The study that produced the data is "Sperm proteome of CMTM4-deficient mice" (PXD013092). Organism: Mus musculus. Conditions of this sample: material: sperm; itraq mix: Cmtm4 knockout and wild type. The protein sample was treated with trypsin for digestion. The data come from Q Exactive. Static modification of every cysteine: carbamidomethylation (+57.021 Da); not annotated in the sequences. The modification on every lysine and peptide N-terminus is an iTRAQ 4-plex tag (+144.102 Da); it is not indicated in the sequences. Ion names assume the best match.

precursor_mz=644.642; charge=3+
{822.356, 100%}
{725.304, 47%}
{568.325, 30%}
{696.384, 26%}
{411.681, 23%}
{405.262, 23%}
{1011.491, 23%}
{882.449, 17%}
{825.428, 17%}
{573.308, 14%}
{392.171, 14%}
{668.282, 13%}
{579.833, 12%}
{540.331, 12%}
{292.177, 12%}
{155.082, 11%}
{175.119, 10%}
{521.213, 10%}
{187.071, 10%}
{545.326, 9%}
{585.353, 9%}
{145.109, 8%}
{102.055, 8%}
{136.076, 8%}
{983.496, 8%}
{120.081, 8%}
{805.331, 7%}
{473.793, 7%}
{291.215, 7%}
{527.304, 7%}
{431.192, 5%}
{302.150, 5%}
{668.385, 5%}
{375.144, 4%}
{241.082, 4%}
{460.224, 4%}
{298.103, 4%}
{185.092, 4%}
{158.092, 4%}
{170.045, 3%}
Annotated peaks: 175.119 y(1) +R | 392.171 y(3) +CG | 521.213 y(4) +E | 668.282 y(5) +F | 725.304 y(6) +G | 822.356 y(7) +P | 411.681 y(7)++ | 292.177 b(1) +F | 405.262 b(2) +L | 568.325 b(3) +Y | 696.384 b(4) +Q | 825.428 b(5) +E | 882.449 b(6) +G | 1011.491 b(7) +E | 158.092 y(1)-NH3 | 375.144 y(3)-NH3 | 805.331 y(7)-NH3 | 540.331 a(3) | 668.385 a(4) | 983.496 a(7) | 155.082 internal PG | 187.071 internal EG | 302.150 internal PGF | 431.192 internal PGFE | 102.055 E immonium | 120.081 F immonium | 136.076 Y immonium | 145.109 intact tag
Top candidate: FLYQEGEVPGFECGR
Reliability: 99%
Next best: none
Monoisotopic mass: 1930.9005 Da
Intensity explained: 85%
Bond coverage: 13 of 14
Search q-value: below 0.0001
Protein: Dynein axonemal heavy chain 8 (Dnah8, Q91XQ0)
Measured neutral mass: 1930.904 Da
Order not shown by the fragments: C13-G14